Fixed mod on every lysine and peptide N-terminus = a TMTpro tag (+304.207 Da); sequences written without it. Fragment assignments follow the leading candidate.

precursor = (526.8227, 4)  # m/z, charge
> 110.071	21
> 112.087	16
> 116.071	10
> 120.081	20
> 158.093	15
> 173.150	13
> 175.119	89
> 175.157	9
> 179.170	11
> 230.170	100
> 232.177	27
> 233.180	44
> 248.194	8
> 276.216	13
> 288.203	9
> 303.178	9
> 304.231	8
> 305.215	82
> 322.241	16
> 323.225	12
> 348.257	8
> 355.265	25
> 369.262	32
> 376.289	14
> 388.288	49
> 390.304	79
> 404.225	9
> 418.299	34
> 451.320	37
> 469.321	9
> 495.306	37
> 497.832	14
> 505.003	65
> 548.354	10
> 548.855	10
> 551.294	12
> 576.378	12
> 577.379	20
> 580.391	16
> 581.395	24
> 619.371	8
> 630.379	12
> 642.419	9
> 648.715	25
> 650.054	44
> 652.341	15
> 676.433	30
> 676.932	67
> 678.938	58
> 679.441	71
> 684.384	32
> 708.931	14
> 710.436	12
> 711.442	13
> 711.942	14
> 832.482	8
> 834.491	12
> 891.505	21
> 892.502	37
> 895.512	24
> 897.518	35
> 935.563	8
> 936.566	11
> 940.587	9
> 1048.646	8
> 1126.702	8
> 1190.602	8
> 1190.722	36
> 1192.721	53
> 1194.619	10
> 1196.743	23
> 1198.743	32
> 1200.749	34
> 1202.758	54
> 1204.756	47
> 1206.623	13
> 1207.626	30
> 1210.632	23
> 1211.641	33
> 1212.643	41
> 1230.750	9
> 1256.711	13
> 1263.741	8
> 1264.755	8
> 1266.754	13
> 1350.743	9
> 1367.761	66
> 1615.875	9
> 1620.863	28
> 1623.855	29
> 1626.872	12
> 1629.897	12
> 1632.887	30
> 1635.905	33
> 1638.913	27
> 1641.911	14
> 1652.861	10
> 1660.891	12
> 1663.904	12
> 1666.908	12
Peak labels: 112.09 imm(R-NH3), 120.08 imm(F), 158.09 y1-NH3, 175.12 y1, 303.18 y2, 305.22 intact tag, 369.26 b1(2+), 404.23 y3, 551.29 y4, 652.34 y5, 684.38 y9(2+), 1350.74 y9-NH3, 1367.76 y9
Proposed sequence: KPGEKTFTQR (confidence 0.90)
Elemental formula: C76[13C]21H161N19[15N]6O25 | Calculated mass: 2103.2622 Da | Share of listed intensity explained: 17% | Cleavages seen: 6 of 9 | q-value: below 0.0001 | Source protein: Non-POU domain-containing octamer-binding protein (NONO, Q15233) | Residues: 64-73 | Residues whose order the peaks leave open: P2-K5

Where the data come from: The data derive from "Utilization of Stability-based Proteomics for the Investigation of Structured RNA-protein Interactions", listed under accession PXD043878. The analysed material came from Homo sapiens. Conditions of this sample: strain: LNCaP; material: nuclear lysate. Cleavage enzyme: trypsin. Fragmentation by HCD; spectra measured on Orbitrap Exploris 480.